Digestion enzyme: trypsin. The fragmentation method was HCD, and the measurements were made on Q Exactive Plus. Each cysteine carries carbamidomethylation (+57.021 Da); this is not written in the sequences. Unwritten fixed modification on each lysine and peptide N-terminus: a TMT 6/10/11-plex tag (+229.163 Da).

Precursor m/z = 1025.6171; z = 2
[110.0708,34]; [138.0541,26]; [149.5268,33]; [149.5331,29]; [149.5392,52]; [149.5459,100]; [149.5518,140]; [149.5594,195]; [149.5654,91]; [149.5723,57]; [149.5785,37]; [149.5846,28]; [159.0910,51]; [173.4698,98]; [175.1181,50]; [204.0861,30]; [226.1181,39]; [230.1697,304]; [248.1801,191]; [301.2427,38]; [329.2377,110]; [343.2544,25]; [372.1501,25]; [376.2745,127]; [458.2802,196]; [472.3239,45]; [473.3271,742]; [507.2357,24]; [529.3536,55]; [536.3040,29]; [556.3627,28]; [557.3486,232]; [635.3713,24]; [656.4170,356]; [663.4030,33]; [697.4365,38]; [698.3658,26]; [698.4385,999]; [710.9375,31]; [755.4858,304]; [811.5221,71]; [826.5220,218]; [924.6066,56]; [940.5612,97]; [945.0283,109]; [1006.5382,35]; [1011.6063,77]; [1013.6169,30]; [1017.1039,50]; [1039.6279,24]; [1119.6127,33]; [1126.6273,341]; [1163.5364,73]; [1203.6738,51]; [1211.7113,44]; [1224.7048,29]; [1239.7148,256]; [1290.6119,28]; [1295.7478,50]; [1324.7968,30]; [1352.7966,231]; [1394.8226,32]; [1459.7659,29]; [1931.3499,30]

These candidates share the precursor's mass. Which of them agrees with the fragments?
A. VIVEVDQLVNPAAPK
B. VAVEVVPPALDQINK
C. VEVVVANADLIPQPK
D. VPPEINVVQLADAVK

Option: C; peptide: VEVVVANADLIPQPK.

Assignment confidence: confident
Identified fragments: 226.12 internal PQ | 230.17 cleaved tag | 301.24 a1 | 329.24 b1 | 372.15 internal ANAD | 376.27 y1 | 458.28 b2 | 473.33 y2 | 529.35 a3 | 557.35 b3 | 656.42 b4 | 698.44 y4 | 755.49 b5 | 811.52 y5 | 826.52 b6 | 924.61 y6 | 940.56 b7 | 1011.61 b8 | 1017.10 p-NH3++ | 1039.63 y7 | 1126.63 b9 | 1211.71 a10 | 1224.70 y9 | 1239.71 b10 | 1295.75 y10 | 1324.80 a11 | 1352.80 b11 | 1394.82 y11